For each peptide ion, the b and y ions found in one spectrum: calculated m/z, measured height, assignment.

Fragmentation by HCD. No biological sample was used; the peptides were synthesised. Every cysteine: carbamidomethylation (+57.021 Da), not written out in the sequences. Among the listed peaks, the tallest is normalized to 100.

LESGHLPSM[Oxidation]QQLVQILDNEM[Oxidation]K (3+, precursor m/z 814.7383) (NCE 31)
612.788 ... 100 "b11++"
637.330 ... 94 "b6"
765.345 ... 83 "y6"
878.429 ... 61 "y7"
652.261 ... 56 "y5"
669.330 ... 56 "b12++"
548.758 ... 50 "b10++"
1006.487 ... 50 "y8"
1105.556 ... 44 "y9"
243.134 ... 39 "b2"
524.246 ... 33 "b5"
537.234 ... 33 "y4"
968.451 ... 33 "b9"
294.148 ... 28 "y2"
1096.509 ... 28 "b10"
1224.568 ... 28 "b11"
1218.640 ... 17 "y10"
1337.652 ... 17 "b12"
147.113 ... 11 "y1"
718.864 ... 11 "b13++"
821.415 ... 11 "b8"
1436.720 ... 11 "b13"
423.191 ... 6 "y3"
734.383 ... 6 "b7"
782.893 ... 6 "b14++"

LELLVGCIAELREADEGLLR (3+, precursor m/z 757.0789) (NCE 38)
243.134 ... 100 "b2"
851.433 ... 55 "y15++"
900.967 ... 49 "y16++"
587.351 ... 43 "y5"
356.218 ... 39 "b3"
175.119 ... 24 "y1"
957.509 ... 20 "y17++"
1014.051 ... 19 "y18++"
458.309 ... 15 "y4"
586.325 ... 15 "y10++"
902.458 ... 14 "y8"
686.365 ... 6 "y12++"
822.922 ... 6 "y14++"
773.415 ... 5 "y7"
469.302 ... 4 "b4"
742.907 ... 4 "y13++"
702.378 ... 3 "y6"
1078.573 ... 3 "y19++"
288.203 ... 2 "y2"
650.846 ... 2 "y11++"
529.783 ... 1 "y9++"

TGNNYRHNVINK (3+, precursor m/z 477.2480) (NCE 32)
664.845 ... 100 "y11++"
261.156 ... 63 "y2"
479.218 ... 50 "b8++"
636.334 ... 47 "y10++"
147.113 ... 44 "y1"
528.752 ... 43 "b9++"
159.076 ... 39 "b2"
131.081 ... 31 "y2++"
579.312 ... 28 "y9++"
585.294 ... 26 "b10++"
374.240 ... 24 "y3"
522.291 ... 18 "y8++"
422.196 ... 16 "b7++"
587.351 ... 13 "y5"
706.327 ... 9 "b6"
642.316 ... 8 "b11++"
724.410 ... 8 "y6"

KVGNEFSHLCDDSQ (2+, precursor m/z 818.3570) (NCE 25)
701.806 ... 100 "b12++"
745.322 ... 92 "b13++"
1012.521 ... 39 "b9"
644.293 ... 37 "b11++"
624.193 ... 33 "y5"
147.076 ... 29 "y1"
899.437 ... 29 "b8"
234.108 ... 26 "y2"
737.277 ... 22 "y6"
586.779 ... 18 "b10++"
961.368 ... 18 "y8"
675.346 ... 17 "b6"
762.378 ... 17 "b7"
874.336 ... 17 "y7"
754.310 ... 16 "y13++"
228.171 ... 12 "b2"
1408.543 ... 12 "y12"
528.278 ... 11 "b5"
1108.436 ... 10 "y9"
1172.552 ... 10 "b10"
464.162 ... 8 "y4"
349.135 ... 7 "y3"
1287.579 ... 6 "b11"
506.764 ... 5 "b9++"
1402.606 ... 5 "b12"
1489.638 ... 4 "b13"
285.192 ... 3 "b3"
450.222 ... 3 "b8++"
1237.479 ... 3 "y10"
399.235 ... 2 "b4"

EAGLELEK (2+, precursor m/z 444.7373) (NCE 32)
518.282 ... 100 "y4"
688.388 ... 74 "y6"
389.239 ... 50 "y3"
147.113 ... 43 "y1"
276.155 ... 39 "y2"
631.366 ... 13 "y5"
759.425 ... 10 "y7"
201.087 ... 6 "b2"
316.187 ... 5 "y5++"
371.193 ... 2 "b4"
380.216 ... 2 "y7++"

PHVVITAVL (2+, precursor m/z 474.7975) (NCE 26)
132.102 ... 100 "y1"
718.425 ... 96 "b7"
817.493 ... 36 "b8"
231.170 ... 19 "y2"
647.388 ... 19 "b6"
546.340 ... 12 "b5"
433.256 ... 10 "b4"
359.716 ... 9 "b7++"
235.119 ... 8 "b2"
334.187 ... 6 "b3"
409.250 ... 5 "b8++"

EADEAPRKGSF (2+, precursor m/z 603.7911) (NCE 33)
691.389 ... 100 "y6"
316.114 ... 69 "b3"
762.426 ... 51 "y7"
891.468 ... 33 "y8"
539.270 ... 28 "y10++"
1006.495 ... 26 "y9"
381.716 ... 23 "y7++"
503.751 ... 22 "y9++"
445.157 ... 20 "b4"
446.238 ... 19 "y8++"
346.198 ... 11 "y6++"
166.086 ... 9 "y1"
201.087 ... 9 "b2"
521.252 ... 9 "b10++"
594.336 ... 7 "y5"
1077.532 ... 7 "y10"
253.118 ... 6 "y2"
438.235 ... 6 "y4"
897.442 ... 4 "b8"
477.736 ... 2 "b9++"
516.194 ... 2 "b5"
769.348 ... 2 "b7"

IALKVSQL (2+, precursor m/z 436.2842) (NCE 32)
132.102 ... 100 "y1"
185.128 ... 78 "b2"
758.477 ... 63 "y7"
687.440 ... 58 "y6"
574.356 ... 41 "y5"
740.466 ... 26 "b7"
379.742 ... 24 "y7++"
347.193 ... 12 "y3"
525.376 ... 12 "b5"
260.160 ... 9 "y2"
612.408 ... 9 "b6"
446.261 ... 8 "y4"

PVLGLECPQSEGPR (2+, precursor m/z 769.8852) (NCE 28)
770.379 ... 100 "y7"
197.128 ... 25 "b2"
1229.558 ... 22 "y11"
930.410 ... 21 "y8"
1059.452 ... 21 "y9"
671.825 ... 15 "y12++"
1342.642 ... 14 "y12"
310.213 ... 11 "b3"
367.234 ... 10 "b4"
769.391 ... 8 "b7"
329.193 ... 7 "y3"
480.318 ... 7 "b5"
609.361 ... 7 "b6"
1172.536 ... 5 "y10"
545.268 ... 4 "y5"
721.359 ... 2 "y13++"
458.236 ... 1 "y4"
465.709 ... 1 "y8++"
615.283 ... 1 "y11++"
1210.577 ... 1 "b11"

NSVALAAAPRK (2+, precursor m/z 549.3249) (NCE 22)
797.499 ... 100 "y8"
613.378 ... 92 "y6"
542.341 ... 84 "y5"
726.462 ... 58 "y7"
301.151 ... 50 "b3"
372.188 ... 49 "b4"
471.304 ... 44 "y4"
448.787 ... 31 "y9++"
400.267 ... 27 "y3"
485.272 ... 27 "b5"
556.309 ... 23 "b6"
202.082 ... 21 "b2"
627.346 ... 17 "b7"
492.303 ... 9 "y10++"
399.253 ... 8 "y8++"
896.568 ... 7 "y9"
147.113 ... 4 "y1"

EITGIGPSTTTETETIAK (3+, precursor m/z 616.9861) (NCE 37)
147.113 ... 100 "y1"
957.489 ... 89 "b10"
218.150 ... 84 "y2"
432.282 ... 63 "y4"
243.134 ... 58 "b2"
662.372 ... 45 "y6"
331.234 ... 30 "y3"
401.203 ... 26 "b4"
892.462 ... 23 "y8"
993.510 ... 20 "y9"
791.415 ... 17 "y7"
1058.536 ... 16 "b11"
514.287 ... 12 "b5"

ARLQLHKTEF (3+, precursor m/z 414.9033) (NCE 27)
166.086 ... 100 "y1"
539.312 ... 92 "b9++"
424.267 ... 70 "b7++"
469.288 ... 57 "b4"
474.791 ... 42 "b8++"
582.372 ... 37 "b5"
719.431 ... 35 "b6"
661.330 ... 25 "y5"
524.271 ... 21 "y4"
360.219 ... 18 "b6++"
331.169 ... 14 "y5++"
341.230 ... 9 "b3"
228.146 ... 7 "b2"
235.148 ... 7 "b4++"
508.282 ... 6 "y8++"
847.526 ... 5 "b7"
774.414 ... 4 "y6"

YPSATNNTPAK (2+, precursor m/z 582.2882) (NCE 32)
500.757 ... 100 "y10++"
903.453 ... 59 "y9"
315.203 ... 30 "y3"
816.421 ... 21 "y8"
745.384 ... 20 "y7"
261.123 ... 16 "b2"
1000.506 ... 12 "y10"
644.336 ... 9 "y6"
147.113 ... 8 "y1"
416.250 ... 5 "y4"
348.155 ... 4 "b3"
530.293 ... 4 "y5"
218.150 ... 3 "y2"
373.196 ... 2 "y7++"
419.193 ... 2 "b4"
849.374 ... 2 "b8"
748.326 ... 1 "b7"

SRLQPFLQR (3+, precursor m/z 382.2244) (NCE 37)
485.283 ... 100 "b4"
416.262 ... 96 "y3"
175.119 ... 69 "y1"
563.330 ... 52 "y4"
244.140 ... 46 "b2"
357.224 ... 42 "b3"
303.178 ... 39 "y2"
660.383 ... 31 "y5"
243.145 ... 6 "b4++"
330.695 ... 3 "y5++"
729.404 ... 3 "b6"
291.672 ... 2 "b5++"